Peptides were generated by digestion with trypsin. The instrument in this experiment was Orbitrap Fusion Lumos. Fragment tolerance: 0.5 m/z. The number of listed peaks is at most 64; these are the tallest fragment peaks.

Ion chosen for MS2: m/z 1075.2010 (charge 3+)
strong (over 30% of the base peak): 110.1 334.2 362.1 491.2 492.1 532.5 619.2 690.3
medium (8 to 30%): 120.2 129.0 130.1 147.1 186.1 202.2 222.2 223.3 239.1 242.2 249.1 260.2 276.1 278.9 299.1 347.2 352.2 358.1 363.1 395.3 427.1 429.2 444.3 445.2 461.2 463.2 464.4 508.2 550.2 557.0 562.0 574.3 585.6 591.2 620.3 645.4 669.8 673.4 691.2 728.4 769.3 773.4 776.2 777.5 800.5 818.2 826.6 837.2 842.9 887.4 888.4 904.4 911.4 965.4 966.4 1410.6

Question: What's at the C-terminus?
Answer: Lysine (K).

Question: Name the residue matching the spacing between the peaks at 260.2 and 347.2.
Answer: Observed 87.0, residue mass 87.0, matched to serine (S).

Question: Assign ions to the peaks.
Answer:
y1+ 147.1
y2+ 260.2
y3+ 347.2
y4+ 461.2
y5+ 532.5
y6+ 645.4
y8+ 904.4
y14++ 800.5
b3+ 362.1
b4+ 491.2
b5+ 619.2
b6+ 690.3
b7+ 837.2
b8+ 965.4
b12+ 1410.6
y1-H2O+ 129.0
y2-H2O+ 242.2
y8-NH3+ 887.4
a3+ 334.2
a5+ 591.2
imm. H 110.1
imm. F 120.2
b3+ 13C 363.1
b4+ 13C 492.1
b5+ 13C 620.3
b6+ 13C 691.2
y8-NH3+ 13C 888.4

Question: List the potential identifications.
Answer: (-17.03)-QLHEQAM(+15.99)QFGQLLTHLDTTQQMIANSLK
Match probability: 99%